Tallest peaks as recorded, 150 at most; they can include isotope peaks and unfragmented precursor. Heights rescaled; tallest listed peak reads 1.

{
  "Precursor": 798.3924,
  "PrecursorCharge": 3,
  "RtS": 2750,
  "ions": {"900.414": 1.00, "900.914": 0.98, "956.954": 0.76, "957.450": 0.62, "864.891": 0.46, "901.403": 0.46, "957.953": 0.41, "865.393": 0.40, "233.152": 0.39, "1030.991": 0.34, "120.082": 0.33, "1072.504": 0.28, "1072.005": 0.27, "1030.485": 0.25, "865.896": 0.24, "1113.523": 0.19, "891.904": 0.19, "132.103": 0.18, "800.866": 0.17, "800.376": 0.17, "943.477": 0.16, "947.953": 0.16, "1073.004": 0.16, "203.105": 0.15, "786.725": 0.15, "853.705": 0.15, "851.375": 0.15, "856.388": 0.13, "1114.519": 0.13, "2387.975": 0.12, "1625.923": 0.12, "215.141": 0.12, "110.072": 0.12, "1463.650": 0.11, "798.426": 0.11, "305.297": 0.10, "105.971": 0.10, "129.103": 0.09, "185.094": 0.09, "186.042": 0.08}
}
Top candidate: ELGARDEQVDAFMHEALFTTL
Estimated confidence: 90%
Could also be: n/a
PTMs: none
Monoisotopic mass: 2392.1369 Da
Precursor error: +7.7 ppm
Share of listed intensity explained: 80%
Bonds covered: 8 of 20
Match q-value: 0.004
Peptide ends: one end was not made by the enzyme
Order not fixed by the main ion series: E1-D10, A11-H14
Ions assigned:
110.07,immonium H
120.08,immonium F
132.10,y1
185.09,TT-H2O internal
203.11,TT internal
215.14,a2
233.15,y2
800.38,b14++
856.39,b15-NH3++
864.89,b15++
865.39,b15++ isotope
865.90,b15++ 2nd isotope
891.90,b16-NH3++
900.41,b16++
900.91,b16++ isotope
947.95,b17-H2O++
956.95,b17++
957.45,b17++ isotope
957.95,b17++ 2nd isotope
1030.49,b18++
1030.99,b18++ isotope
1072.01,b19-H2O++
1072.50,b19-H2O++ isotope
1073.00,b19-H2O++ 2nd isotope
1113.52,b10
1114.52,b10 isotope

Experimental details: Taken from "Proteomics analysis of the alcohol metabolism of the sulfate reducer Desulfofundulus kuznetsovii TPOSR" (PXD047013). Sample: Desulfofundulus sp. TPOSR. Digestion protease: trypsin. These are HCD spectra acquired on Orbitrap Exploris 480.